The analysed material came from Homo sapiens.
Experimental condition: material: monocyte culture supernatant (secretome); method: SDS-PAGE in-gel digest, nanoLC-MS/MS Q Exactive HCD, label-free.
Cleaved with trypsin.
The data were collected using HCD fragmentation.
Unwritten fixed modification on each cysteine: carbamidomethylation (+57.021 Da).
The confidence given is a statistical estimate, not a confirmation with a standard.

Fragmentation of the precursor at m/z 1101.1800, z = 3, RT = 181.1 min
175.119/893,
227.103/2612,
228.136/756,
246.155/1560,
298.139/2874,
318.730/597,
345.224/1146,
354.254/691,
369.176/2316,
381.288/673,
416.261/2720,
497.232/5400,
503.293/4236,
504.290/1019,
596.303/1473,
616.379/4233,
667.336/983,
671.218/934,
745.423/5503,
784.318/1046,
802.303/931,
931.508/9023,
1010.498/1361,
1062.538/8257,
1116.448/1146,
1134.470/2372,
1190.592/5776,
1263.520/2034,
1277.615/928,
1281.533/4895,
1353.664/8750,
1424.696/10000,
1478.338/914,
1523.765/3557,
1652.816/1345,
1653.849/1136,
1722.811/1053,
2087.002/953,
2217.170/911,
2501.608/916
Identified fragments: {"y1": 175.119, "internal PE": 227.103, "internal QV": 228.136, "y2": 246.155, "internal PEA": 298.139, "y3": 345.224, "internal PEAA": 369.176, "y4": 416.261, "internal PEAAQ": 497.232, "y5": 503.293, "internal PEAAQV": 596.303, "y6": 616.379, "y7": 745.423, "y8": 931.508, "y18++": 1010.498, "y9": 1062.538, "b12-H2O": 1116.448, "b12": 1134.470, "y10": 1190.592, "b13-H2O": 1263.520, "b13": 1281.533, "y11": 1353.664, "y12": 1424.696, "y13": 1523.765}
Peptide: LSGGDDDAAGQFFPEAAQVAYQMWELSAVAR as its M+1 isotope (prob. 90%)
Elemental formula: C146H214N38O48S | Calculated mass: 3299.5193 Da | Explained intensity: 86% | Protein: Annexin A6 (ANXA6, P08133) | Protein positions: 320-350 | Protein's organism: Homo sapiens | Order not fixed by the main ion series: L1-F12, P14-Q18